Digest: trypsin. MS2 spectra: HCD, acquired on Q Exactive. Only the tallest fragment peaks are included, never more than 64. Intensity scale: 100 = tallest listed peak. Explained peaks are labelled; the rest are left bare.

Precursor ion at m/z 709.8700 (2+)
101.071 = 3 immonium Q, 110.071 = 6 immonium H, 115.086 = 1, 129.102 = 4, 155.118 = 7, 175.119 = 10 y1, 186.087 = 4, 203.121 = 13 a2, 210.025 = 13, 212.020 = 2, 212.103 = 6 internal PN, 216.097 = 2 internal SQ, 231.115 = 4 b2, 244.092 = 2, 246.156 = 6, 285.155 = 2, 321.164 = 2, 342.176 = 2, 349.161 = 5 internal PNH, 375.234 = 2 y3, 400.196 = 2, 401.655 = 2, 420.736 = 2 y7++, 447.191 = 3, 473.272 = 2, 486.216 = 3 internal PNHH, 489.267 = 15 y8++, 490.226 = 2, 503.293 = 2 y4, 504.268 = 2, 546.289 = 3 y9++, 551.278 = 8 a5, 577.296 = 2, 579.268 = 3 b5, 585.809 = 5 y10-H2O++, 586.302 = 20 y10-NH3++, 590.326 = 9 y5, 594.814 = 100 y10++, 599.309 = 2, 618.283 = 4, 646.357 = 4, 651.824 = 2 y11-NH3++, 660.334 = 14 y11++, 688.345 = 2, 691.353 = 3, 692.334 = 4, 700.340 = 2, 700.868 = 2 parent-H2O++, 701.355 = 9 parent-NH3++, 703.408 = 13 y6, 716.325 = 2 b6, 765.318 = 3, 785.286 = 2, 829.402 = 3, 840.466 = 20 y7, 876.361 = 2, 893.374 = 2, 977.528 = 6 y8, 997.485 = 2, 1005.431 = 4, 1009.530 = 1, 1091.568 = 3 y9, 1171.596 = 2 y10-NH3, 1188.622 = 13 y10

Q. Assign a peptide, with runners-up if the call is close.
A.
  VMPNHHLSQTVR (confidence 0.99)

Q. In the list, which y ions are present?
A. y1, y3, y4, y5, y6, y7, y8, y9, y10 and y11.

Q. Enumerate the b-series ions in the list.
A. b2, b5 and b6.